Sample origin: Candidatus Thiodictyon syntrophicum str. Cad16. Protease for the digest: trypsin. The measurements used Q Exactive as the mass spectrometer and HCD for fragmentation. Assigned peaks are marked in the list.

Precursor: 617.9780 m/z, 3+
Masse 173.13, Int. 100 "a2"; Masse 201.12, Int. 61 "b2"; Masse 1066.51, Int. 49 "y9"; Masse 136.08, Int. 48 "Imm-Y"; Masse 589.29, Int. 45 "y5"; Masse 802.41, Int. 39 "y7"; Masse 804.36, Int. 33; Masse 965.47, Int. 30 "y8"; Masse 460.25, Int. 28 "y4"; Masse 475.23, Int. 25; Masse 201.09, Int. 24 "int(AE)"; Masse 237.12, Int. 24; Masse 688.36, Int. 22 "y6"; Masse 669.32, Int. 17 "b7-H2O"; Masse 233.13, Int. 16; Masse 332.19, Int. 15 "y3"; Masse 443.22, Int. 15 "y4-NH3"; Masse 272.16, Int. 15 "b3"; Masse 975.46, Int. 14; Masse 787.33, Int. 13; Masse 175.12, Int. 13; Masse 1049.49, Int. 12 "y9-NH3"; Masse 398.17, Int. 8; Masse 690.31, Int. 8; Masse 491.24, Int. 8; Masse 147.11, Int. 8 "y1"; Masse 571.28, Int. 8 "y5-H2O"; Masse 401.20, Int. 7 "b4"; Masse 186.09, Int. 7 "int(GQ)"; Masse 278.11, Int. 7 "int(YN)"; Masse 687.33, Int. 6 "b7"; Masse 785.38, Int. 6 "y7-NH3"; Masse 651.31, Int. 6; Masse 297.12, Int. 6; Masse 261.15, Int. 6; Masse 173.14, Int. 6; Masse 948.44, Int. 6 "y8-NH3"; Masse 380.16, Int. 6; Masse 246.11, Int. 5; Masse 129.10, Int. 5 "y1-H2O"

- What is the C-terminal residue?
  That is lysine (K).

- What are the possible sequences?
  1. SLAEGQTVTYNVEQGQK	near certain, 99%

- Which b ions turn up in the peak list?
  b2, b3, b4 and b7.

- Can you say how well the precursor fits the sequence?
  Referenced to the computed m/z of 617.9743, the error is +6.0 ppm.

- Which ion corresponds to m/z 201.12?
  Assignment for m/z 201.12: b2, i.e. the first 2 residues (SL), charge 1+.

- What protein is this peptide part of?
  Cold-shock protein (THSYN_07730, A0A2K8U5J0), residues 41 to 57.